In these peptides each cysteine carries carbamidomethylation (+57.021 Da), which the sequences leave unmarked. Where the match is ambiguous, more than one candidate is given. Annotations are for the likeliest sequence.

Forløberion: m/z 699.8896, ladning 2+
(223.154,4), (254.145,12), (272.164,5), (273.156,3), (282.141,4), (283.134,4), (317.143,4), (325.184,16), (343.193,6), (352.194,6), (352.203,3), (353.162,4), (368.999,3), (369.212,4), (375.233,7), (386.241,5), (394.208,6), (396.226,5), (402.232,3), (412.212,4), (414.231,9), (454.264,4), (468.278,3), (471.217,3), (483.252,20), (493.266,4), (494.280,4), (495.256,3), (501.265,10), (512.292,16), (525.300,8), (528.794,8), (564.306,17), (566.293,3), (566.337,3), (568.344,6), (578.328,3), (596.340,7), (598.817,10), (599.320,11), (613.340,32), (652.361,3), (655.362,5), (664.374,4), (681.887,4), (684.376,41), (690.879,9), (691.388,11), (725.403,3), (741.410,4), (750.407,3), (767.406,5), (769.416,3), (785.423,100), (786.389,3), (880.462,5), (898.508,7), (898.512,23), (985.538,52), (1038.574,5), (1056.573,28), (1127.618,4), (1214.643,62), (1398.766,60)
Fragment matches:
* 375.233 = y3
* 512.292 = y4
* 613.340 = y5
* 684.376 = y6
* 785.423 = y7
* 898.512 = y8
* 985.538 = y9
* 493.266 = y9 2+
* 1056.573 = y10
* 528.794 = y10 2+
* 1127.618 = y11
* 564.306 = y11 2+
* 1214.643 = y12
* 664.374 = y13 2+
* 272.164 = b3
* 343.193 = b4
* 414.231 = b5
* 501.265 = b6
* 494.280 = y4-H2O
* 767.406 = y7-H2O
* 1038.574 = y10-H2O
* 598.817 = y12-H2O 2+
* 599.320 = y12-NH3 2+
* 655.362 = y13-H2O 2+
* 254.145 = b3-H2O
* 325.184 = b4-H2O
* 396.226 = b5-H2O
* 483.252 = b6-H2O
* 596.340 = b7-H2O
* 386.241 = a5
* 690.879 = precursor-H2O 2+
* 1398.766 = precursor
* 317.143 = internal-SAAS
* 352.194 = internal-THL
ID: ALSAASITATHLSR (99%)
Mods: none
Molecular formula: C59H103N19O20
Monoisotopic mass: 1397.7627 Da
Mass error: +1.4 ppm
Bonds covered: 11 of 13
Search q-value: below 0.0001
Species: Caulobacter vibrioides
Peptide ends: one end was not made by the enzyme
Order taken from the database: L12-R14

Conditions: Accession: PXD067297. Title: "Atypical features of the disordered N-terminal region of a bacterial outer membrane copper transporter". Organism(s): Caulobacter vibrioides NA1000. Sample details: strain: NA1000; medium: PYE. The peptides come from proteins digested with trypsin. The mass spectrometer used for acquisition was timsTOF Pro.